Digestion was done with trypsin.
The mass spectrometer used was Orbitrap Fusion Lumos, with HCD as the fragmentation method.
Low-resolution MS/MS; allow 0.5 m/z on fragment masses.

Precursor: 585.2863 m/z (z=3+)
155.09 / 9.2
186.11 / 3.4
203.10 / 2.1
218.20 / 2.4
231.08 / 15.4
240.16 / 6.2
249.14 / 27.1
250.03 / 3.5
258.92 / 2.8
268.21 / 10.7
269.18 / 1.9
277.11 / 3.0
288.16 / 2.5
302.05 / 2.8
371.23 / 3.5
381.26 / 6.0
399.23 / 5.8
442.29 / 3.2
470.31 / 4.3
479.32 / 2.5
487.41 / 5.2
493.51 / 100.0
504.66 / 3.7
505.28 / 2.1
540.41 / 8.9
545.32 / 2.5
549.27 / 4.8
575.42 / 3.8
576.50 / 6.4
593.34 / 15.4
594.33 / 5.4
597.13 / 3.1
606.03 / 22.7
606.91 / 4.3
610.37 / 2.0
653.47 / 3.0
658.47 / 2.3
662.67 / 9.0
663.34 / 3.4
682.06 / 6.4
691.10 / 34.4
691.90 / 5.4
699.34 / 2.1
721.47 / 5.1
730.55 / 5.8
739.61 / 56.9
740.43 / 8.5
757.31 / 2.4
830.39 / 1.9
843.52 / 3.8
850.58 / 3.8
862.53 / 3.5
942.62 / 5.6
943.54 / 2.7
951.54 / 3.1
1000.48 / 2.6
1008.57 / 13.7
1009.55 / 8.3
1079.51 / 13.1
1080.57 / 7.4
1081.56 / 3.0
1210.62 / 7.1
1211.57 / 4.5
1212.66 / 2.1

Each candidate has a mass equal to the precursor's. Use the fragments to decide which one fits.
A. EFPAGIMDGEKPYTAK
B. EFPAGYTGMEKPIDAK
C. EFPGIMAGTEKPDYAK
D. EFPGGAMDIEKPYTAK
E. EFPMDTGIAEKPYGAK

Option C: EFPGIMAGTEKPDYAK. Matches among the b and y ions: 6 for A, 7 for B, 16 for C, 5 for D and 11 for E.

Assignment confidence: near certain
Peak assignments: 218.20 = y2 +AK, 381.26 = y3 +Y, 593.34 = y5 +PD, 721.47 = y6 +K, 850.58 = y7 +E, 951.54 = y8 +T, 1008.57 = y9 +G, 1079.51 = y10 +A, 540.41 = y10^2, 1210.62 = y11 +M, 606.03 = y11^2, 662.67 = y12^2 +I, 691.10 = y13^2 +G, 739.61 = y14^2 +P, 493.51 = y14^3, 277.11 = b2 +EF, 479.32 = y4-NH3, 575.42 = y5-H2O, 249.14 = a2, 594.33 = y5 iso1, 1009.55 = y9 iso1, 1080.57 = y10 iso1, 1211.57 = y11 iso1